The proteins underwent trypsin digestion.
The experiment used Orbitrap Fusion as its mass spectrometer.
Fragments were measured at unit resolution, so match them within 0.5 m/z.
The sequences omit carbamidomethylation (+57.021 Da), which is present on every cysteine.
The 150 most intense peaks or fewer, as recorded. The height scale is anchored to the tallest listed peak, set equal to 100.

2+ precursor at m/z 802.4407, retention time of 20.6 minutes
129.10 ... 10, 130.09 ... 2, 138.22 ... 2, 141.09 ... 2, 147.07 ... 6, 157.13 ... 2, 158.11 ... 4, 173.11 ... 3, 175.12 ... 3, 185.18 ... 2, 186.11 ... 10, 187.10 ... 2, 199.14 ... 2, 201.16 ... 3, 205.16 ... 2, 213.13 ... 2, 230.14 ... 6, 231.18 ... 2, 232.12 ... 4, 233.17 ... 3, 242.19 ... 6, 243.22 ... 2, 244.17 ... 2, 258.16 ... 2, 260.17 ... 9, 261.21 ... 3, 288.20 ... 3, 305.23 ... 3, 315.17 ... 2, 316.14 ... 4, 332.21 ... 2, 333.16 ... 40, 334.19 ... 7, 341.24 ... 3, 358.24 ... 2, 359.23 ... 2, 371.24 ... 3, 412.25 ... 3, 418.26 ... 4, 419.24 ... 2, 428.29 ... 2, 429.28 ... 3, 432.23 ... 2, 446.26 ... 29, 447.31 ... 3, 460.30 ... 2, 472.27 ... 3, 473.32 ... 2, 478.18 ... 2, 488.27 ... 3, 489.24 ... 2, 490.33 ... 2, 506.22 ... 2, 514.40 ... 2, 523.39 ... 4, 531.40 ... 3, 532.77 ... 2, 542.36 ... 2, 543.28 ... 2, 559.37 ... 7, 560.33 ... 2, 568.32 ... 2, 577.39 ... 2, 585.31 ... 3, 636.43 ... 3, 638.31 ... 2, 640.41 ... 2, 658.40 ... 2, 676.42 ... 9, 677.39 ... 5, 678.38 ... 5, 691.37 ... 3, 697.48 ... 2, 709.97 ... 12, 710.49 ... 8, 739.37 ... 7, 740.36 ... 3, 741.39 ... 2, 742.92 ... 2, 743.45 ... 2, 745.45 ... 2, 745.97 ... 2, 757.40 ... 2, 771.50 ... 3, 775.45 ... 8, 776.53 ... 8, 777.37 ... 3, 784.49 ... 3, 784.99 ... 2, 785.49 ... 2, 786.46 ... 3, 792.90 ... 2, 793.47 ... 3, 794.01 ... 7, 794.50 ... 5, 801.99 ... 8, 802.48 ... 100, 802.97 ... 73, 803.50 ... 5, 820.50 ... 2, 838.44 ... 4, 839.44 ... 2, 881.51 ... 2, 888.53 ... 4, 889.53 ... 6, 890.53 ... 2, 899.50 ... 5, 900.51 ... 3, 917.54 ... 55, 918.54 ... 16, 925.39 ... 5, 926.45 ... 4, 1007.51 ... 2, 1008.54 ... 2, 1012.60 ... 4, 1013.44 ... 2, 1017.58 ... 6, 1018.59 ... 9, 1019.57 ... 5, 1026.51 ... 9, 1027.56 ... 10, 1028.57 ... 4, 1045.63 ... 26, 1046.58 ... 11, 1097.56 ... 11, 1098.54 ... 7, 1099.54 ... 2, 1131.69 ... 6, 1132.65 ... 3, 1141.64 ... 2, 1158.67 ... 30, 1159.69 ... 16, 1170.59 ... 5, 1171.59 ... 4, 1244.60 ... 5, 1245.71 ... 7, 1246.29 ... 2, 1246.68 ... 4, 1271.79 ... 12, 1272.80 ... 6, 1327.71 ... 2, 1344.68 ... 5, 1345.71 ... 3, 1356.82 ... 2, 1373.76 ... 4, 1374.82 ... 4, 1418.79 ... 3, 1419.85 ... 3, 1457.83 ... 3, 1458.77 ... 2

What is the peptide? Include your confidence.
NAFIIKPENSTELK
Match probability: 0.99
Competing matches: none close

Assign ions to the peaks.
129.10: y1-H2O+, 147.07: y1+, 158.11: a2+, 186.11: b2+, 242.19: y2-H2O+, 260.17: y2+, 305.23: a3+, 315.17: b3-H2O+, 316.14: b3-NH3+, 333.16: b3+, 371.24: y3-H2O+, 418.26: a4+, 428.29: b4-H2O+, 429.28: b4-NH3+, 446.26: b4+, 447.31: b4+ isotope, 472.27: y4-H2O+, 490.33: y4+, 531.40: a5+, 542.36: b5-NH3+, 559.37: b5+, 577.39: y5+, 691.37: y6+, 709.97: y12++, 784.49: b7+, 820.50: y7+, 899.50: y8-H2O+, 917.54: y8+, 918.54: y8+ isotope, 1027.56: b9+, 1045.63: y9+, 1046.58: y9+ isotope, 1097.56: b10-NH3+, 1098.54: b10-NH3+ isotope, 1141.64: y10-NH3+, 1158.67: y10+, 1159.69: y10+ isotope, 1271.79: y11+, 1272.80: y11+ isotope, 1327.71: b12-NH3+, 1344.68: b12+, 1345.71: b12+ isotope, 1418.79: y12+, 1419.85: y12+ isotope, 1457.83: b13+, 1458.77: b13+ isotope

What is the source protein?
Glycosyl transferase group 1 (Nmar_0116, A9A155), residues 282 to 295.

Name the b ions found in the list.
b2, b3, b4, b5, b7, b9, b12 and b13.